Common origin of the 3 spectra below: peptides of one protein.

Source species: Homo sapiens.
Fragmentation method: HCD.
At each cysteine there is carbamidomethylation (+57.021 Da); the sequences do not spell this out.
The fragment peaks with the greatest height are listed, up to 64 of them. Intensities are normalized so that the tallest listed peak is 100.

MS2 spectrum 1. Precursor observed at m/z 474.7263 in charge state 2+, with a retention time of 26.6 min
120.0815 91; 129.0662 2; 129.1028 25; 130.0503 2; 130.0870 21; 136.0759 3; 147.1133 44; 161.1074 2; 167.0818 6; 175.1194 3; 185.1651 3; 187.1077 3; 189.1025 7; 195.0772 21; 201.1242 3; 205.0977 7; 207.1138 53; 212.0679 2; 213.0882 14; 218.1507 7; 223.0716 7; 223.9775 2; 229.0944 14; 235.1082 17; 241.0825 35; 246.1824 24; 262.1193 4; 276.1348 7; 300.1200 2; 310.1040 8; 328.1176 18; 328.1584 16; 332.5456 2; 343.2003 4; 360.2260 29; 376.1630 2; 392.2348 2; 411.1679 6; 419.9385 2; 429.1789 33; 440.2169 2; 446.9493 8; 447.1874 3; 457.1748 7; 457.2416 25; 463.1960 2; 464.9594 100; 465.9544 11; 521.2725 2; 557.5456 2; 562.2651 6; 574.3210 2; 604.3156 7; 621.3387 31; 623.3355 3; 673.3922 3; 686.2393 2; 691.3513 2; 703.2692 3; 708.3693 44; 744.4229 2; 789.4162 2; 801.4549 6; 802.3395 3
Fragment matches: y1 +K 147.11, y2 +V 246.18, y3 +N 360.23, y5 +FN 621.34, y6 +S 708.37, b2 +[-17.0265]-QE 241.08, b3 +S 328.12, b6 +FNN 703.27, b7 +V 802.34, y1-H2O 129.10, y1-NH3 130.09, y3-NH3 343.20, y4-NH3 457.24, y5-NH3 604.32, b2-H2O 223.07, b3-H2O 310.10, b4-H2O 457.17, b6-NH3 686.24, a2 213.09, a3 300.12, SF-CO internal 207.11, NN internal 229.09, SF internal 235.11, FN internal 262.12, FNN internal 376.16, SFNN internal 463.20, F immonium 120.08
Possible peptides:
1. [-17.0265]-QESFNNVK, 0.99

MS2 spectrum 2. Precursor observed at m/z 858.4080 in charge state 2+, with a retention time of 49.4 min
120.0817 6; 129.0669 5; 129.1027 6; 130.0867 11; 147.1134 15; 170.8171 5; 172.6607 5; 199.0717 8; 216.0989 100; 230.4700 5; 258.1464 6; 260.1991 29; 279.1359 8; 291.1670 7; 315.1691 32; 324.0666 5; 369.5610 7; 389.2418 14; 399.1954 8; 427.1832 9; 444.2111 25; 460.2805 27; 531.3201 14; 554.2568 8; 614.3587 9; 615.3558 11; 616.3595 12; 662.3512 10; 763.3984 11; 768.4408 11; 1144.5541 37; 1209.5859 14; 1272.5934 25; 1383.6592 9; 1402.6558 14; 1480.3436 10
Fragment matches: y1 +K 147.11, y2 +I 260.20, y3 +E 389.24, y4 +A 460.28, y5 +A 531.32, y6 +M 662.35, y7 +T 763.40, y10 +SFM[+15.9949] 1144.55, y11 +Q 1272.59, b2 +TN 216.10, b3 +V 315.17, b4 +E 444.21, y1-H2O 129.10, y1-NH3 130.09, y12-H2O 1383.66, b2-NH3 199.07, b4-NH3 427.18, b5-H2O 554.26, F immonium 120.08
Possible peptides:
1. TNVEQSFM[+15.9949]TMAAEIK, 0.98

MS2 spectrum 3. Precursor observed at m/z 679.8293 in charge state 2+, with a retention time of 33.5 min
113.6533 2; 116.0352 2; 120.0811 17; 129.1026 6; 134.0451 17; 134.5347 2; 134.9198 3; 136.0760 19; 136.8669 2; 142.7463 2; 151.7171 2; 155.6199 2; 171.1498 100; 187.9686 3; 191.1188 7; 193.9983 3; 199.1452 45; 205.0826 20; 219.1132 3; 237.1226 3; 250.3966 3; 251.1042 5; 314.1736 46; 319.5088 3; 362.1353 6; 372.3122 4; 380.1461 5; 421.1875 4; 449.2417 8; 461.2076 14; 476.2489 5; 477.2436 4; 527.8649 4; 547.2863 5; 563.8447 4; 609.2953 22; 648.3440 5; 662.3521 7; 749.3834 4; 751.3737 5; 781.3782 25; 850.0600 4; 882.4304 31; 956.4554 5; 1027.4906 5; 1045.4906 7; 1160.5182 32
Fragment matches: y1 +D 134.05, y2 +A 205.08, y5 +KEF 609.30, y7 +TA 781.38, y8 +T 882.43, y9 +Y 1045.49, y10 +D 1160.52, b2 +VV 199.15, b3 +D 314.17, b4 +Y 477.24, y1-H2O 116.04, y9-H2O 1027.49, a2 171.15, a4 449.24, FA-CO internal 191.12, FA internal 219.11, DYT-H2O internal 362.14, DYT internal 380.15, F immonium 120.08, Y immonium 136.08
Possible peptides:
1. VVDYTTAKEFAD, 0.99

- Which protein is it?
  Ras-related protein Rab-1A (RAB1A, P62820).

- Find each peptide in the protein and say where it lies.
  QESFNNVK (96-103), VVDYTTAKEFAD (133-144), TNVEQSFMTMAAEIK (159-173).

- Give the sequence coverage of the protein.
  That is 35 of 205 residues, so 17%.